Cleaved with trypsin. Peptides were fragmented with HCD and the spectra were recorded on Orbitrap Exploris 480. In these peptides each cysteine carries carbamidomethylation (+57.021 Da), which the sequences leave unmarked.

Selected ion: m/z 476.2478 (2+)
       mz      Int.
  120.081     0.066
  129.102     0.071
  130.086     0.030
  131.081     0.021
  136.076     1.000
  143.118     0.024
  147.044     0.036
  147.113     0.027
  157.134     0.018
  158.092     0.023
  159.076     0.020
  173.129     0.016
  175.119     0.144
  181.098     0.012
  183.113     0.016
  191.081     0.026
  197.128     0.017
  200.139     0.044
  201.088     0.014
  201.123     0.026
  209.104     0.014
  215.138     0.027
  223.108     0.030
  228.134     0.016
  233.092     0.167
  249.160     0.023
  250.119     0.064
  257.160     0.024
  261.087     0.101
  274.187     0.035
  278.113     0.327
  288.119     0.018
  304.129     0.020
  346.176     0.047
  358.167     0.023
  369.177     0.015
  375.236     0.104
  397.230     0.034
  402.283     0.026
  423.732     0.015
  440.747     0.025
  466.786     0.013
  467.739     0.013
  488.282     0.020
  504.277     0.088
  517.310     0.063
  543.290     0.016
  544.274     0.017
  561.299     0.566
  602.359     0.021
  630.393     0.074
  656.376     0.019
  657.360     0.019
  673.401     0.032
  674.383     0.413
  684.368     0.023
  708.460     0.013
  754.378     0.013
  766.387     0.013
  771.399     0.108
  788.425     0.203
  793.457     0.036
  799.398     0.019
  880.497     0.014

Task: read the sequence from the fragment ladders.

Precursor m/z 476.2478, charge 2+, neutral mass 950.481 Da.

From the C-terminus, the y series, with water plus one proton (19.018) as its origin:
y1 175.119: +156.101 = R
y2 274.187: +99.068 = V
y3 375.236: +101.049 = T
y4 504.277: +129.041 = E
y5 561.299: +57.022 = G
y6 674.383: +113.084 = L/I
y7 788.425: +114.042 = N
Taking the last y ion from MH+ leaves 163.06 = Y

So the match is YNIGETVR, and its mass works out to 950.482 Da. The steps do not tell L from I, so the letters chosen there are not shown by the ladders.

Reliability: 99%
Labelled peaks: 136.08 (immonium Y), 158.09 (y1-NH3), 173.13 (int(TV-CO)), 175.12 (y1), 183.11 (int(TV-H2O)), 200.14 (int(NI-CO)), 201.12 (int(TV)), 228.13 (int(NI)), 250.12 (a2), 257.16 (y2-NH3), 261.09 (b2-NH3), 274.19 (y2), 278.11 (b2), 288.12 (int(GET)), 375.24 (y3), 467.74 (precursor-NH3++), 504.28 (y4), 543.29 (y5-H2O), 544.27 (y5-NH3), 561.30 (y5), 656.38 (y6-H2O), 657.36 (y6-NH3), 674.38 (y6), 771.40 (y7-NH3), 788.43 (y7)